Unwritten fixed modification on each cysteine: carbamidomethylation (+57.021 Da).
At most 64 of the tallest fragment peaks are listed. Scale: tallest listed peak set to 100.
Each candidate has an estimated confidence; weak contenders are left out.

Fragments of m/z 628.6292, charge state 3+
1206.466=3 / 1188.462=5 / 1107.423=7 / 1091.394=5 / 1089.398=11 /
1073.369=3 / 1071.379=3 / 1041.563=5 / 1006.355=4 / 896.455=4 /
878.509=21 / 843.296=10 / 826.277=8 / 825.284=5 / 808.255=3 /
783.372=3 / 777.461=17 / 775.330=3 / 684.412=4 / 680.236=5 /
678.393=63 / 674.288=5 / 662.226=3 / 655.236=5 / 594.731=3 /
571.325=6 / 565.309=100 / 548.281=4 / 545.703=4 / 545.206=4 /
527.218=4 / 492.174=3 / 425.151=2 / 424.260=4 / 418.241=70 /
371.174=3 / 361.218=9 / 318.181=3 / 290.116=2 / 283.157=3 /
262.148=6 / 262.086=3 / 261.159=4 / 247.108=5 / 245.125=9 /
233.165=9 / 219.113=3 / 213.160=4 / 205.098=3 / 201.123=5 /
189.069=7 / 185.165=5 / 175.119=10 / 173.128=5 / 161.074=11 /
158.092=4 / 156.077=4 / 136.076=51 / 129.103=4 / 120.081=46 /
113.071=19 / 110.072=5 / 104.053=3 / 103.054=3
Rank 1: GMTEM[+15.9949]NYYTVLFGVSR, 99%
Modified residues: oxidation on M5; Elemental formula: C83H126N20O26S2; Calculated monoisotopic mass: 1882.8594 Da; Precursor mass error: +3.4 ppm; Organism: Homo sapiens; Measured neutral mass: 1882.866 Da
Peak identities: M immonium at 104.05; F immonium at 120.08; Y immonium at 136.08; y1-17 at 158.09; a2 at 161.07; internal TV-28 at 173.13; y1 at 175.12; internal VL-28 at 185.17; b2 at 189.07; internal TV at 201.12; internal FG at 205.10; internal VL at 213.16; internal LF-28 at 233.17; y2-17 at 245.13; internal LF at 261.16; internal M[+15.9949]N at 262.09; y2 at 262.15; y5(2+) at 283.16; b3 at 290.12; internal LFG at 318.18; y3 at 361.22; y4 at 418.24; internal M[+15.9949]NY at 425.15; internal TEM[+15.9949]N at 492.17; y5-17 at 548.28; y5 at 565.31; b6-18 at 662.23; y6 at 678.39; b6 at 680.24; y7 at 777.46; b7-18 at 825.28; b7-17 at 826.28; b7 at 843.30; y8 at 878.51; b8 at 1006.36; y9 at 1041.56; b9-18 at 1089.40; b9 at 1107.42; b10-18 at 1188.46; b10 at 1206.47

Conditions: Taxon: Homo sapiens. Recorded for this sample: extract: diGly (K-epsilon-GG) ubiquitin remnant enrichment; method: triplex SILAC (light/medium/heavy), basic reversed-phase fractionation, Q Exactive; silac mix: light DMSO, medium lenalidomide 1 uM, heavy lenalidomide 10 uM; fraction: 6. The technique used to fragment the peptides was HCD.